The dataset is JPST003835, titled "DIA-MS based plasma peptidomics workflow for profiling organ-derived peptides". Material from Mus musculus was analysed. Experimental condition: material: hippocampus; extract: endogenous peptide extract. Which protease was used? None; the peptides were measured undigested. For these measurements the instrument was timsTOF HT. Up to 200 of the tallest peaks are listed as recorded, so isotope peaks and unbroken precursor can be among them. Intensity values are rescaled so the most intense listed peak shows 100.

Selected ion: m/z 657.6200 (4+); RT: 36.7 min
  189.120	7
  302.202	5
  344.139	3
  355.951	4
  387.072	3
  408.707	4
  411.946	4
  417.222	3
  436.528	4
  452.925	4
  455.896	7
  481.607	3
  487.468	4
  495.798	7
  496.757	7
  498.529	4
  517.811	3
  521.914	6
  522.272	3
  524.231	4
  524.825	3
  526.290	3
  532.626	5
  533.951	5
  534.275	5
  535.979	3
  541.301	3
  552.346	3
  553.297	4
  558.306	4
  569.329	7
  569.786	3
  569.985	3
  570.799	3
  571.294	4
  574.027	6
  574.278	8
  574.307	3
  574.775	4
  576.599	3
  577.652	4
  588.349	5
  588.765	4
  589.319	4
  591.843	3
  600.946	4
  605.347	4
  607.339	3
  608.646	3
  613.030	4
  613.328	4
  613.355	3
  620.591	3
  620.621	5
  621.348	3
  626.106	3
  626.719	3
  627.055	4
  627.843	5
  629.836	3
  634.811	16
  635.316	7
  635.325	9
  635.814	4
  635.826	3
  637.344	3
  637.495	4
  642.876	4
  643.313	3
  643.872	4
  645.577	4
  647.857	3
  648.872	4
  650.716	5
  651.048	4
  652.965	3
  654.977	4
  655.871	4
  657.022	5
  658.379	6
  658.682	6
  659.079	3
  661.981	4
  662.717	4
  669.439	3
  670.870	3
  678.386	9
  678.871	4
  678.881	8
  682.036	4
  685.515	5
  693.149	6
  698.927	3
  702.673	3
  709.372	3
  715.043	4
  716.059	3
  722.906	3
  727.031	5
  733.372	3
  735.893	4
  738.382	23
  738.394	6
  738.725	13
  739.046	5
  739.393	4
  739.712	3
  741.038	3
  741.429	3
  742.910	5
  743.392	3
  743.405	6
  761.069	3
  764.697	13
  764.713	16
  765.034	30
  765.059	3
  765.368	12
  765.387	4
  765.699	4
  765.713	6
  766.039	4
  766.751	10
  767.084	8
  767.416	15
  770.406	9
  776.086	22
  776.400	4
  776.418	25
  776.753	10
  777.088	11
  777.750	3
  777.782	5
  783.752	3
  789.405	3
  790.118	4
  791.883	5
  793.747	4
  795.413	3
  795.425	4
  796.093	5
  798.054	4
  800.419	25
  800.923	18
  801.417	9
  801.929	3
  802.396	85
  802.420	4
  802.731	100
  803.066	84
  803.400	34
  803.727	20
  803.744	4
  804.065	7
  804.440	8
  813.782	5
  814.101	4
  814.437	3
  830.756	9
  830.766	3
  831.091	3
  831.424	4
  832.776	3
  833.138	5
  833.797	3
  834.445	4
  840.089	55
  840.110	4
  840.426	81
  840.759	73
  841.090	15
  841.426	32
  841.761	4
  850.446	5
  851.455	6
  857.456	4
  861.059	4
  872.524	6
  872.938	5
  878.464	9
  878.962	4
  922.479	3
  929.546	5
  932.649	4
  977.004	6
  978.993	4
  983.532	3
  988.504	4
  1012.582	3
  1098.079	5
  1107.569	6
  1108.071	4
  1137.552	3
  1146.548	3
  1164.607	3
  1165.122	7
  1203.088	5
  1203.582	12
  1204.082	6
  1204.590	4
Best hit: EVRHQKLVFFAEDVGSNKGAIIGL
Certainty: 0.90
Elemental formula: C119H191N33O34
Calculated monoisotopic mass: 2626.4231 Da
Explained intensity: 15%
From protein: Amyloid-beta precursor protein (App, P12023)
Species: Mus musculus
Order not shown by the fragments: E1-H4, Q5-V8, S16-N17, K18-A20
Ions assigned: 189.120 -> y2, 495.798 -> b8++, 522.272 -> b4, 533.951 -> b13+++, 569.329 -> b9++, 627.843 -> y13-H2O++, 642.876 -> b10++, 678.386 -> b11++, 738.382 -> b20+++, 742.910 -> b12++, 776.086 -> b21+++, 776.418 -> b21+++ isotope, 776.753 -> b21+++ 2nd isotope, 777.088 -> b21+++ 3rd isotope, 800.419 -> b13++, 800.923 -> b13++ isotope, 801.417 -> b13++ 2nd isotope, 813.782 -> b22+++, 832.776 -> b23+++, 872.524 -> y9, 878.464 -> b15++, 878.962 -> b15++ isotope, 929.546 -> y10, 978.993 -> b17++, 1098.079 -> b20-H2O++